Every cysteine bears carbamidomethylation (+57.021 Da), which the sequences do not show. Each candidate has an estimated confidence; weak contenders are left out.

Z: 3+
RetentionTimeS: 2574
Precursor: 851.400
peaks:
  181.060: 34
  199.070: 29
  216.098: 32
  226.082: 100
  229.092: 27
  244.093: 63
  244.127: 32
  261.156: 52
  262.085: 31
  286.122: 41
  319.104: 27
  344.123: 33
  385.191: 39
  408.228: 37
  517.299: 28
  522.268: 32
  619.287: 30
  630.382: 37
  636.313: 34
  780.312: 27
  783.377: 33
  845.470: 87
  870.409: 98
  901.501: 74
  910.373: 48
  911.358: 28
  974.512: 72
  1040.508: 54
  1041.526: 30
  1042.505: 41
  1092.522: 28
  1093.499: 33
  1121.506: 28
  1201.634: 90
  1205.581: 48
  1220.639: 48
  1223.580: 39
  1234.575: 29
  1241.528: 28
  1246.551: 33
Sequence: ENYDYSRPLINM(ox)GLSFNNFNK (confidence 0.90)
Elemental formula: C113H166N30O36S; Monoisotopic mass: 2551.1802 Da; Explained intensity: 45%; From protein: Phosphatidylethanolamine N-methyltransferase (CHO2, P05374); Position in protein: 340-360
Annotated peaks:
- b2-18, 226.082
- y7, 870.409
- b2, 244.093
- y9, 1040.508
- y2, 261.156
- b7-18, 910.373
- y3, 408.228
- y5, 636.313
- y6, 783.377
- a2, 216.098
- y2-17, 244.127
- y4, 522.268
- int NM(ox), 262.085
- y5-17, 619.287
- b10-17, 1234.575
- b9-17, 1121.506
- b7-17, 911.358
- int NN, 229.092

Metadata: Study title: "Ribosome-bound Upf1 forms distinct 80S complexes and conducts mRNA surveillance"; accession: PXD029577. Species sampled: Saccharomyces cerevisiae. Sample details: method: Orbitrap Fusion Lumos, C-terminal FLAG tag dataset. Digestion enzyme: trypsin.